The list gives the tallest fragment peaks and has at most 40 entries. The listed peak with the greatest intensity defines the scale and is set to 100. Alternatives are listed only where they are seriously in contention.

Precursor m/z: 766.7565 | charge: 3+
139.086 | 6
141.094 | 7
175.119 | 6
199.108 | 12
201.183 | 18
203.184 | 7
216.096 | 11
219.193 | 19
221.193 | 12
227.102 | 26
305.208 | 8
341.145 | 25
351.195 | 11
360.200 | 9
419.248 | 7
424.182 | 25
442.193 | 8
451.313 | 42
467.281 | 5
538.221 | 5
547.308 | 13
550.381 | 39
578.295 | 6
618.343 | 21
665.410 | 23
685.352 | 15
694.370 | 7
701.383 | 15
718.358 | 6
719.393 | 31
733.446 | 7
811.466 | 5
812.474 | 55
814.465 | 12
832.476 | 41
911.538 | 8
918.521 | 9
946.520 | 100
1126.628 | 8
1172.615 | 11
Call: (+304.21)-NQATINPENTVFDVK(+304.21) (prob. 0.99)
Calculated monoisotopic mass: 2297.2477 Da
Matched intensity: 72%
Bonds covered: 12 of 14
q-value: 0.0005
Protein: BiP (Q41074)
Protein positions: 85-99
Organism: Phaeodactylum tricornutum
Precursor neutral mass: 2297.248 Da
Order not fixed by the main ion series: P7-E8, N9-T10
Fragment annotation:
  946.520 b6
  812.474 y4
  451.313 y1
  832.476 b5
  550.381 y2
  719.393 b4
  227.102 internal PE
  341.145 internal NPE
  665.410 y3
  618.343 b3
  701.383 b4-H2O
  547.308 b2
  814.465 b5-H2O
  1172.615 b8
  216.096 internal NT
  918.521 a6
  911.538 y5
  1126.628 y7
  305.208 intact tag
  419.248 b1

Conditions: The sample was prepared from Phaeodactylum tricornutum. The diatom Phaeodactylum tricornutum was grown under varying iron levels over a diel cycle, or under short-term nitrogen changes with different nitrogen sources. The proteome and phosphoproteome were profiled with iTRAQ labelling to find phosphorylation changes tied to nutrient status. Conditions of this sample: material: cells. Proteins were subjected to digestion with trypsin. Acquisition instrument: LTQ Orbitrap Velos.